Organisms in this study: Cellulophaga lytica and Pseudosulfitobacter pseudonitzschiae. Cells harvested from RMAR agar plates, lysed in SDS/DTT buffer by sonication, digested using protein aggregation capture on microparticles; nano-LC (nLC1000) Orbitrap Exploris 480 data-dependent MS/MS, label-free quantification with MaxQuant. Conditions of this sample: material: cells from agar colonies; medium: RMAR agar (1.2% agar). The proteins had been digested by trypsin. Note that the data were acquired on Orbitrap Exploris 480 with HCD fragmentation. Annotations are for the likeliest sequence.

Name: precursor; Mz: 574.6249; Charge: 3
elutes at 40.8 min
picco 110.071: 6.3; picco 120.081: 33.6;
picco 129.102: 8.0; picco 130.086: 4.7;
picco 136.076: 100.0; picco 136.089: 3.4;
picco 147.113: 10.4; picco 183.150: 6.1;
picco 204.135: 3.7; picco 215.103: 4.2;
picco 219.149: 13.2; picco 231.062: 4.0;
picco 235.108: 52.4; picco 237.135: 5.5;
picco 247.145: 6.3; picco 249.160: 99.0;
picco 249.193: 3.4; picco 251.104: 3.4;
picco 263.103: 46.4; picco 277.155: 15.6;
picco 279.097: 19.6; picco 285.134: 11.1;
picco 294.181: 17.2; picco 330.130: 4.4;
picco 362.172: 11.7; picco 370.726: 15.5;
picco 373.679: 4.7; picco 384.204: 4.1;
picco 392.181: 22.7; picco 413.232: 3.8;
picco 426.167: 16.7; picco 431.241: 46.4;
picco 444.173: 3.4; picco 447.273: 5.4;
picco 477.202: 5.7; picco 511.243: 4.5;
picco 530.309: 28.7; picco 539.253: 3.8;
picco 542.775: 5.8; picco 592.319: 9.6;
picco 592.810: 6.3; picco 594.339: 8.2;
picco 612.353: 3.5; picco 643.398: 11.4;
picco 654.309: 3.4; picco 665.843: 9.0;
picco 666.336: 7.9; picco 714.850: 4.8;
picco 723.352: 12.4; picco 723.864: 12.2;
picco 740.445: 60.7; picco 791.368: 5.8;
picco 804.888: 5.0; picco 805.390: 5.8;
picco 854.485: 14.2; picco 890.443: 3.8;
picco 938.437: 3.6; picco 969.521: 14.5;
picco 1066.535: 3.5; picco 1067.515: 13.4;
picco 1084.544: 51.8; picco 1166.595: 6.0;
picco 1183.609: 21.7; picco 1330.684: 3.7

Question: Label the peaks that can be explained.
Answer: y_1 147.113, y_2 294.181, y_3 431.241, y_4 530.309, y_5 643.398, y_6 740.445, y_6^2+ 370.726, y_7 854.485, y_8 969.521, y_9 1084.544, y_9^2+ 542.775, y_10 1183.609, y_11 1330.684, y_11^2+ 665.843, y_12^2+ 723.352, y_13^2+ 804.888, b_2 277.155, b_3 392.181, b_4 539.253, b_12^2+ 714.850, y_1-H2O 129.102, y_1-NH3 130.086, y_3-H2O 413.232, y_9-H2O 1066.535, y_9-NH3 1067.515, y_10-NH3 1166.595, a_2 249.160, internal VD 215.103, internal FV-CO 219.149, internal DD 231.062, internal DF-CO 235.108, internal VH 237.135, internal FV 247.145, internal YD-CO 251.104, internal DF 263.103, internal YD 279.097, internal HF 285.134, internal VDD 330.130, internal DFV 362.172, internal VHF 384.204, internal YDF 426.167, internal VDDN 444.173, internal PLVH 447.273, internal DFVD 477.202, internal PLVHF 594.339, imm. H 110.071, imm. F 120.081, imm. Y 136.076, y_13^2+ 13C 805.390

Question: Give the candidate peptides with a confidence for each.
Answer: LYDFVDDNPLVHFK [confident, 99%]